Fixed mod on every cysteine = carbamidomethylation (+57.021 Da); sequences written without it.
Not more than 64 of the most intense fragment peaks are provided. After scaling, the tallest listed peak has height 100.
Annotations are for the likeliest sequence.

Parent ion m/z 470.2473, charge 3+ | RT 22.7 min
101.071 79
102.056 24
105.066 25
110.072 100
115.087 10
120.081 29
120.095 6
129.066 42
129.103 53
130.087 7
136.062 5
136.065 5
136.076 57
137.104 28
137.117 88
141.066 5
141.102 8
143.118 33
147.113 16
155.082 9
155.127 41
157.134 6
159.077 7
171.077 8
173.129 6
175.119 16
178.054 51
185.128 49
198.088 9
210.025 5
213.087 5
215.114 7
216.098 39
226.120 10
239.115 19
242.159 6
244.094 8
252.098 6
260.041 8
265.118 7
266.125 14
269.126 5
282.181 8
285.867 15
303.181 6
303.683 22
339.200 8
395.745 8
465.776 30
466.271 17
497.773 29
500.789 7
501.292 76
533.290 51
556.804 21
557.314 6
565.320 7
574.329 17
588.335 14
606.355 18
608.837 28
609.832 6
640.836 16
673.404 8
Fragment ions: y1 185.128, y5 606.355, y5++ 303.683, y6++ 339.200, y7++ 395.745, y9++ 497.773, y10++ 533.290, y12++ 640.836, b2 129.066, b3 216.098, y9-CH4SO++ 465.776, y10-CH4SO++ 501.292, y12-CH4SO++ 608.837, b3-H2O 198.088, a2 101.071, internal-APG 226.120, internal-LAP 282.181
Peptide call: GASQAGM[+15.9949]LAPGTR[+10.0083]R[+10.0083]
Confidence in the match: 0.99
Modified residues: oxidation on M7, a heavy SILAC label on R13 and a heavy SILAC label on R14
Chemical formula: C43[13C]12H97N13[15N]8O19S
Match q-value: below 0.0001
Source protein: Calponin-3 (CNN3, Q15417)

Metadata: The study looks for host proteins near annexin A3 (ANXA3) in hepatitis C virus-infected hepatoma cells, using BioID2 proximity labeling with SILAC quantification. ANXA3-BioID2 or BioID2-only cells, HCV-infected or uninfected, were biotin-labeled. Conditions of this sample: organism: Homo sapiens; hepatitis C virus; strain: Huh7.5; material: cell lysate streptavidin pull-down; extract: biotinylated proteins, streptavidin enrichment, in-gel trypsin digest. Proteolytic enzyme: trypsin. MS instrument: Q Exactive | fragmentation: HCD.